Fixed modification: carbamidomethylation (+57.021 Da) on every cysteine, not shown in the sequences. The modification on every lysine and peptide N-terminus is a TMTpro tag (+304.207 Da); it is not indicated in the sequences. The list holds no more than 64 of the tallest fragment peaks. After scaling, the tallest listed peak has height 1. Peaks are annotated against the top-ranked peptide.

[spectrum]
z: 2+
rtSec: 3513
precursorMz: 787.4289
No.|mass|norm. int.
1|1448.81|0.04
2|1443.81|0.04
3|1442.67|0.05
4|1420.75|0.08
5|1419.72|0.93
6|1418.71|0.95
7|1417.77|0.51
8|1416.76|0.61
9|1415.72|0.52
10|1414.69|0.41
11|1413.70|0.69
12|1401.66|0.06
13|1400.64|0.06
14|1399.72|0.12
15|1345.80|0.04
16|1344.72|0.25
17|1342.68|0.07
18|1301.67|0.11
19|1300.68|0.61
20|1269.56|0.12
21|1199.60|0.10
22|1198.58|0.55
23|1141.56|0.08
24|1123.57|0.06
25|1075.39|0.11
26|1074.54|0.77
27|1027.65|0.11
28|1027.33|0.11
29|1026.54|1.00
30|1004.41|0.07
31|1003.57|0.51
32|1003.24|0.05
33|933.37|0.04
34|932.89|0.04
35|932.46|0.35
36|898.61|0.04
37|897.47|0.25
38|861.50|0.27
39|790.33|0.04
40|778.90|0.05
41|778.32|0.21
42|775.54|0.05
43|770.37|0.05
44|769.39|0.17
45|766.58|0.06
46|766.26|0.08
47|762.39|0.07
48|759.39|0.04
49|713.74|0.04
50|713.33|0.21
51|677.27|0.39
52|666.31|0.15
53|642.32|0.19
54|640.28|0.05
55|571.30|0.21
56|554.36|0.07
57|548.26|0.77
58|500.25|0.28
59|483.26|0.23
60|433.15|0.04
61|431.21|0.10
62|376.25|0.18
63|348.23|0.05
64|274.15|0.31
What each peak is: y2 +VR at 274.15; y4 +PE at 500.25; y5 +A at 571.30; y6 +A at 642.32; y7 +A at 713.33; y9 +LA at 897.47; y10 +E at 1026.54; y11 +D at 1141.56; y12 +G at 1198.58; b1 +A at 376.25; b2 +G at 433.15; b3 +D at 548.26; b4 +E at 677.27; b5 +L at 790.33; b6 +A at 861.50; b7 +A at 932.46; b8 +A at 1003.57; b9 +A at 1074.54; b11 +PE at 1300.68; b12 +V at 1399.72; y4-NH3 at 483.26; y5-NH3 at 554.36; y11-H2O at 1123.57; a1 at 348.23; a5 at 762.39; prec-H2O++ at 778.32; y9 M+1 at 898.61; b8 M+1 at 1004.41; b9 M+1 at 1075.39; y12 M+1 at 1199.60; b11 M+1 at 1301.67; b12 M+1 at 1400.64
ID: AGDELAAAAPEVR
Match probability: 99%
Modifications: only the fixed ones; Elemental formula: C61[13C]7H113N17[15N]2O23; Calculated mass: 1572.8432 Da; Mass error: +0.0 ppm; Explained intensity: 56%; Backbone bonds with an ion: 11 of 12; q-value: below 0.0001; Protein's organism: Streptomyces formicae; Residues the ladder does not order: P10-E11

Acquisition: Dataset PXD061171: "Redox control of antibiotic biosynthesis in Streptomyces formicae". Sample species: Streptomyces formicae. Recorded for this sample: material: whole-cell biomass; medium: SFM agar; time: 5 days growth. Peptides were produced with trypsin as the protease. Data were collected with CID fragmentation on Orbitrap Eclipse. Fragments were measured at unit resolution, so match them within 0.5 m/z.